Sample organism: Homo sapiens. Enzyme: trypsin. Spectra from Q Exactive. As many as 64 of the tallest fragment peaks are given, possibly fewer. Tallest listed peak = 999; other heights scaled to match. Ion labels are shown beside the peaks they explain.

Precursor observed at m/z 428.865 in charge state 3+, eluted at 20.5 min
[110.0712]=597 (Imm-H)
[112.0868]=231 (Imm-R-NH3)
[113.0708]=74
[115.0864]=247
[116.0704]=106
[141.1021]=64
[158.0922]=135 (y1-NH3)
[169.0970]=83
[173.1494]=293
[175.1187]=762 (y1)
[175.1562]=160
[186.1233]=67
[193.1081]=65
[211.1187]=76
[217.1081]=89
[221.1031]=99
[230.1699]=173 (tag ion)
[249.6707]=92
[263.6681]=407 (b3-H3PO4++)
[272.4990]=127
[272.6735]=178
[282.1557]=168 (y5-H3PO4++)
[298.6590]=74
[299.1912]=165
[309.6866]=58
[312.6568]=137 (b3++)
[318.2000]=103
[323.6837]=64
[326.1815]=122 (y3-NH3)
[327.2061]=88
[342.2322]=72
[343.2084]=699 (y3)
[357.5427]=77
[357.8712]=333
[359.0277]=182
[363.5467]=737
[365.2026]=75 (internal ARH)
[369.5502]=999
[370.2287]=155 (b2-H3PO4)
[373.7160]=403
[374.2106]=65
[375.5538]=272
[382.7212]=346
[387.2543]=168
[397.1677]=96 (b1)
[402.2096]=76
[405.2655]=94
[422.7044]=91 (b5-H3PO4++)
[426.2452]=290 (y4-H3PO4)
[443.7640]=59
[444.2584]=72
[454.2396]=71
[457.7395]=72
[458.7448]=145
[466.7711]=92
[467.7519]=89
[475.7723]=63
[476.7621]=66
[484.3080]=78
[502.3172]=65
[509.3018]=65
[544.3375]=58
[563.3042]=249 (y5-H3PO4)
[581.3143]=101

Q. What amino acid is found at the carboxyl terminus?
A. R, that is, arginine.

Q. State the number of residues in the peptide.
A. The peptide is 8 residues long.

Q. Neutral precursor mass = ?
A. Evaluating 3 × (m/z − 1.00728) gives 1283.573 Da.

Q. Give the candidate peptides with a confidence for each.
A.
1) (+229.16)-S(+79.97)ARHT(+79.97)PAR (99%)

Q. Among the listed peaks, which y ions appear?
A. y1 and y3.

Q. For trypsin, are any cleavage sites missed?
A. No cut occurred after R3, so the count is 1.

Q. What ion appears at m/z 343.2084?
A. Peak at m/z 343.2084, assigned y3: the last 3 residues (PAR), charge 1+.